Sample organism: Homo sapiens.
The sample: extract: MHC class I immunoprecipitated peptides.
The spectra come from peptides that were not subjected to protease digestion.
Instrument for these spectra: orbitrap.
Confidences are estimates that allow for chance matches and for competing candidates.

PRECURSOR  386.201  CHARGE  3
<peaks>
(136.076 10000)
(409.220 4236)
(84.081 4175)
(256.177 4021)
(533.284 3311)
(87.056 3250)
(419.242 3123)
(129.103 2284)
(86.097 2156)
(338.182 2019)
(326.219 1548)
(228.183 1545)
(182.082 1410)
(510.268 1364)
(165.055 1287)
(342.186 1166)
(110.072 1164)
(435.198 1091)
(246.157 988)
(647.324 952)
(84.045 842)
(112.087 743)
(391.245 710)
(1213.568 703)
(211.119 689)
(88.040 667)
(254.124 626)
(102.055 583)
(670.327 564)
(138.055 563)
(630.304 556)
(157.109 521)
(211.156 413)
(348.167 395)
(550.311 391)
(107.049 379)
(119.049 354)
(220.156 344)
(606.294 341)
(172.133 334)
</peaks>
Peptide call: RVYNNTARY, 99%
Elemental formula: C50H77N17O15
Theoretical neutral mass: 1155.5785 Da
Share of listed intensity explained: 61%
Cleavages seen: 7 of 8
Protein's organism: Homo sapiens
Residues whose order the peaks leave open: R1-V2
Ions assigned: 87.06 is Imm-N; 112.09 is Imm-R-NH3; 136.08 is Imm-Y; 182.08 is y1; 228.18 is a2; 256.18 is b2; 338.18 is y2; 391.25 is a3; 409.22 is y3; 419.24 is b3; 510.27 is y4; 533.28 is b4; 606.29 is y5-H2O; 630.30 is b5-NH3; 647.32 is b5